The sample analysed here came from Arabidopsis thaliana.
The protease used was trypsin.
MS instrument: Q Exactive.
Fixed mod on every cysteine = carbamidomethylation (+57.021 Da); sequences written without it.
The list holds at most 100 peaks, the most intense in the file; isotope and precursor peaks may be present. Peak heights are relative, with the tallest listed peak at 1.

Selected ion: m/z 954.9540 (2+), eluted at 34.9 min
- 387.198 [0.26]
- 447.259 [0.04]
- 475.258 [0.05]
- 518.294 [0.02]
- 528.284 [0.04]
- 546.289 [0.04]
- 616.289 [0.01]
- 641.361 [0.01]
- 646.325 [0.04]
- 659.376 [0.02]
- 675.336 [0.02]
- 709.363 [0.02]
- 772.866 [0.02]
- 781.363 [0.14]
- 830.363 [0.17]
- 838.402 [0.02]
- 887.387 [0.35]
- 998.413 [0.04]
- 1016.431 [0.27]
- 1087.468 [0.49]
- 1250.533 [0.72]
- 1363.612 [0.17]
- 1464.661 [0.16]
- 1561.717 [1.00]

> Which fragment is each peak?
y3 (387.198); y8 (830.363); y9 (887.387); y10 (1016.431); y11 (1087.468); y12 (1250.533); y13 (1363.612); y14 (1464.661); y15 (1561.717); y15 2+ (781.363); b5 (546.289); b6 (659.376); y10-H2O (998.413); b5-H2O (528.284); b6-H2O (641.361); internal YLPT (475.258); internal PTLYAE (675.336)

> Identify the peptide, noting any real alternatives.
1. AYLPTLYAEGPSGSDPDR: 99%

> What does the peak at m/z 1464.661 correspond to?
It is y14 at m/z 1464.661: the last 14 residues (TLYAEGPSGSDPDR), charge 1+.

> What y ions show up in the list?
y3, y8, y9, y10, y11, y12, y13, y14 and y15.

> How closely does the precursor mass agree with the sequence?
m/z calculated: 954.9523. Resulting error: +1.7 ppm.